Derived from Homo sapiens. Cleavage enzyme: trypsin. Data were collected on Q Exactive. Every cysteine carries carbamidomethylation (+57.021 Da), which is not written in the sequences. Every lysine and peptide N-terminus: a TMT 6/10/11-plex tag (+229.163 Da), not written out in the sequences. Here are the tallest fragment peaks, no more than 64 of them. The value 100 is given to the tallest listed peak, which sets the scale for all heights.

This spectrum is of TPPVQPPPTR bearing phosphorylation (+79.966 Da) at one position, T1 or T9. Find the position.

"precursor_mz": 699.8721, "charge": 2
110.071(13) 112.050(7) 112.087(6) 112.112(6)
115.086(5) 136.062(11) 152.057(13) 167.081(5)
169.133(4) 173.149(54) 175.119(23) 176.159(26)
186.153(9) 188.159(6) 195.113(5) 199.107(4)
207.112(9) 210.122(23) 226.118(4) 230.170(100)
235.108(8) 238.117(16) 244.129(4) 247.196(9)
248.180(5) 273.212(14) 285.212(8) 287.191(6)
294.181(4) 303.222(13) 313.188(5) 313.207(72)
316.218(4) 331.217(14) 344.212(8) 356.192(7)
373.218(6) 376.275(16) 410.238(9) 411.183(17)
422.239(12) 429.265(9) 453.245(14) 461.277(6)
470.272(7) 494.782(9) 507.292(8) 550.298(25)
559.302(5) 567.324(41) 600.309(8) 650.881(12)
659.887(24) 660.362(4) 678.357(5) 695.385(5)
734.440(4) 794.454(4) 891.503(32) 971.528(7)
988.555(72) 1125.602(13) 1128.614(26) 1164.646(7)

Compatible with y5 at 567.324, y8 at 891.503 and y9 at 988.555: T1. Not compatible: T9. The position is T1, as in T[+79.9663]PPVQPPPTR.

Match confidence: confident, 99%
Peak identities: y1 (175.119) | y3 (373.218) | y4 (470.272) | y5 (567.324) | y6 (695.385) | y7 (794.454) | y8 (891.503) | y9 (988.555) | y9²⁺ (494.782) | b1 (411.183) | y3-NH3 (356.192) | y4-NH3 (453.245) | y5-NH3 (550.298) | y6-NH3 (678.357) | y9-NH3 (971.528) | b5-H3PO4 (734.440) | precursor-H3PO4²⁺ (650.881) | int PPV (294.181) | int PPVQ (422.239) | Imm-R-NH3 (112.087) | cleaved tag (230.170)